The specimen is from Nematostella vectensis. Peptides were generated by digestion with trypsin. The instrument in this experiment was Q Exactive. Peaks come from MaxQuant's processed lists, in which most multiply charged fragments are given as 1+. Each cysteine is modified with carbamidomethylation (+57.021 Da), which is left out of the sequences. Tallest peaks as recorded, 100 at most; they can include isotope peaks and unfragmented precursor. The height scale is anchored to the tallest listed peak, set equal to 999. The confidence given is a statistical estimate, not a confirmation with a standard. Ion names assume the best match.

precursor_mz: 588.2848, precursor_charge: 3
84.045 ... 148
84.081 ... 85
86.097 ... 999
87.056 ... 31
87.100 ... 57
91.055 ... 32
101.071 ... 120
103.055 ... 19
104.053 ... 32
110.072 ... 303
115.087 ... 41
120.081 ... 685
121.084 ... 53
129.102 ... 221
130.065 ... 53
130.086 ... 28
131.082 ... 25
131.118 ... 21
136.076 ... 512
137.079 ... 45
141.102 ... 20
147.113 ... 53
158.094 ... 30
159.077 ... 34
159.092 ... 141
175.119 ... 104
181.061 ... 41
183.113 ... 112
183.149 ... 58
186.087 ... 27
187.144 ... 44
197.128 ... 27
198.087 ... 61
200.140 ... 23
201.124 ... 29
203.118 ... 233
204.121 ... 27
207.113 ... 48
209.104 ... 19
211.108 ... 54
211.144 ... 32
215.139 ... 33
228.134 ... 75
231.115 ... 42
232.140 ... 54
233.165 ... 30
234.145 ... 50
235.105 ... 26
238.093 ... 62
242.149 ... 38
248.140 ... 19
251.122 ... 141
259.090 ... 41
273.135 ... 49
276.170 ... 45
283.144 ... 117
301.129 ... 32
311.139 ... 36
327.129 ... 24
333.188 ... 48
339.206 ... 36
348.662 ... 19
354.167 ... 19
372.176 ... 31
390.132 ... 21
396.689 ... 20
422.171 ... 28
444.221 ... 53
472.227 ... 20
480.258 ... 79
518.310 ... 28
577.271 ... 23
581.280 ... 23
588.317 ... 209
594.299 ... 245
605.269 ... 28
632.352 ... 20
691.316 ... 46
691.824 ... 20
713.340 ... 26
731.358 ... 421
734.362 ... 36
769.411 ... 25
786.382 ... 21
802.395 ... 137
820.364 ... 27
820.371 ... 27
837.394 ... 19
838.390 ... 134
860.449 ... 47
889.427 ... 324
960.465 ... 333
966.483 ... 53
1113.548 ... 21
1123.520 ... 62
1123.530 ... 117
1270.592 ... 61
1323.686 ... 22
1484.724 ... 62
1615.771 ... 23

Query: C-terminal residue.
The residue is lysine (K).

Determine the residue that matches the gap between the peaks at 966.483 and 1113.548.
The residue matching the gap of 147.065 is phenylalanine (F), residue mass 147.068.

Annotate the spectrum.
84.045,Imm-E-H2O
84.081,Imm-K-NH3
86.097,Imm-L/I
87.100,Imm-L/I 13C
101.071,Imm-Q
104.053,Imm-M
120.081,Imm-F
121.084,Imm-F 13C
129.102,y1-H2O
130.086,y1-NH3
136.076,Imm-Y
137.079,Imm-Y 13C
147.113,y1
234.145,y2
251.122,a2
354.167,internal-EEL-H2O
372.176,internal-EEL
390.132,internal-MEE
734.362,y12-NH3++
820.371,y7-H2O
838.390,y7
966.483,y8
1113.548,y9
1484.724,y12
1615.771,y13

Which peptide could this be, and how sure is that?
FMEELFKPQDTYSK (99%)

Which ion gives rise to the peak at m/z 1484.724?
The ion at m/z 1484.724 is y12, corresponding to the last 12 residues (EELFKPQDTYSK), charge 1+.

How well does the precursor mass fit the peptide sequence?
The calculated value is m/z 588.2834, and the resulting error is +2.4 ppm.